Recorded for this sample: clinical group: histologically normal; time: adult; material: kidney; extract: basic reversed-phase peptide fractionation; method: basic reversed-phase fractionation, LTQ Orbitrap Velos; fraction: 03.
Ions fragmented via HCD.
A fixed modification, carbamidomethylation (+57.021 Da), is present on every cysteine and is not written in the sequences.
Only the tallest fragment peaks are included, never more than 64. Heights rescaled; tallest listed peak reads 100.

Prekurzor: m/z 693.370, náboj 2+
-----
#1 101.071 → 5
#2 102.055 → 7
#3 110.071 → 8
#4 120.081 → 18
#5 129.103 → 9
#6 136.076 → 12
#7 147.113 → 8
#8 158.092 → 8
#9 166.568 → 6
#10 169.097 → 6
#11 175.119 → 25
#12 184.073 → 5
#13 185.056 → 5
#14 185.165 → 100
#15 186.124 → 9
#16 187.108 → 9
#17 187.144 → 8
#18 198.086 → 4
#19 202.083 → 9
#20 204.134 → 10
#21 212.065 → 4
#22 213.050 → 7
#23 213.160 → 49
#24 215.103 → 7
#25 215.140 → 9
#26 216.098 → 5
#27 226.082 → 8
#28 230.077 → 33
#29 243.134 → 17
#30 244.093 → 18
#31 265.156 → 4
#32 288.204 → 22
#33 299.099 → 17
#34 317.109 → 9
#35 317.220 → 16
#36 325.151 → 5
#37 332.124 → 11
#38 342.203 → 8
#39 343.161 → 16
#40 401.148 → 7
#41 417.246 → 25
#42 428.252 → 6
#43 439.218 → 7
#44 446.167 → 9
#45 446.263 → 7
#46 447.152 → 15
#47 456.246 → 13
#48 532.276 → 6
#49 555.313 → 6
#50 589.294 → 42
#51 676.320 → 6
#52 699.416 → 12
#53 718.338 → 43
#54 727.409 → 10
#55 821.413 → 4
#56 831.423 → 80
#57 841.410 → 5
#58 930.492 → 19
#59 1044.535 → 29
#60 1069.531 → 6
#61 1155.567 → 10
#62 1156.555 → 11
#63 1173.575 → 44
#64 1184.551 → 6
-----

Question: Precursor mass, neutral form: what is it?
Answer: Neutral mass: 1384.725 Da; formula: (m/z − 1.00728) × 2.

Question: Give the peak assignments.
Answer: 102.055 immonium E, 158.092 y1-17, 175.119 y1, 185.165 a2, 213.160 b2, 215.140 internal IE-28, 216.098 internal EN-28, 226.082 internal EN-18, 243.134 internal IE, 244.093 internal EN, 288.204 y2, 325.151 internal ENV-18, 342.203 b3, 343.161 internal ENV, 417.246 y3, 428.252 a4, 439.218 b4-17, 456.246 b4, 532.276 y4, 555.313 b5, 589.294 y5, 718.338 y6, 831.423 y7, 930.492 y8, 1044.535 y9, 1155.567 y10-18, 1156.555 y10-17, 1173.575 y10

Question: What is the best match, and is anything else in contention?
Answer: {"VIENVLEGDELR": "very strong"}

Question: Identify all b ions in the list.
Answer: b2, b3, b4 and b5.

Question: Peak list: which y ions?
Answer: y1, y2, y3, y4, y5, y6, y7, y8, y9 and y10.

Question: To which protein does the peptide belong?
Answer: O-phosphoseryl-tRNA(Sec) selenium transferase (SEPSECS, Q9HD40), residues 188 to 199.

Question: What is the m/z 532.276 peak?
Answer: The ion at m/z 532.276 is y4, corresponding to the last 4 residues (DELR), charge 1+.